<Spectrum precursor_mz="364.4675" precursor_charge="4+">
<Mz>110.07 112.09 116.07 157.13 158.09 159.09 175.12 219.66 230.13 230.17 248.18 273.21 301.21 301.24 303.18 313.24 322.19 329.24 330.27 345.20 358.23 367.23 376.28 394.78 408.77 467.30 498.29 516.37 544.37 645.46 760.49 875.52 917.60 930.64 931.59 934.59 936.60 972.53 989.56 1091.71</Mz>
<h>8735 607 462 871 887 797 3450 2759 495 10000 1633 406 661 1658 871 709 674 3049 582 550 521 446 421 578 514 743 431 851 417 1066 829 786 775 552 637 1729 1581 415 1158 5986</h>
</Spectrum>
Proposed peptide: [+229.1629]-VHNDDK[+229.1629]LR - 0.99
Mods: a TMT 6/10/11-plex tag on the N-terminus and a TMT 6/10/11-plex tag on K6
Chemical formula: C57[13C]8H109N17[15N]2O18
Theoretical neutral mass: 1453.8407 Da
Mass error: +0.1 ppm
Backbone bonds with an ion: 6 of 7
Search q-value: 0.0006
Source protein: Glutathione S-transferase C-terminal domain-containing protein (GSTCD, Q8NEC7)
Protein's organism: Homo sapiens
Precursor neutral mass: 1453.841 Da
Peaks accounted for:
Imm-H	110.07
Imm-R-NH3	112.09
y(1)-NH3	158.09
y(1)	175.12
whole tag	230.17
a(1)	301.24
b(1)	329.24
y(3)	645.46
y(4)	760.49
y(5)	875.52
y(6)-NH3	972.53
y(6)	989.56

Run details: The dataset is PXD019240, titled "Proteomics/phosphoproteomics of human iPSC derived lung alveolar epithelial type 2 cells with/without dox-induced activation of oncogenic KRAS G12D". The sample under study is from Homo sapiens. Experimental condition: strain: iPSC line with NKX2-1 GFP and SFTPC tdTomato reporters; material: iPSC-derived alveolar epithelial type 2 cells; genotype: doxycycline-inducible KRAS G12D in AAVS1; extract: whole proteome; tmt mix: doxycycline vs vehicle. The protease here was trypsin. Acquisition instrument: Q Exactive HF-X. Multiply charged fragments may be listed at their singly charged m/z, since the data were charge-deconvoluted.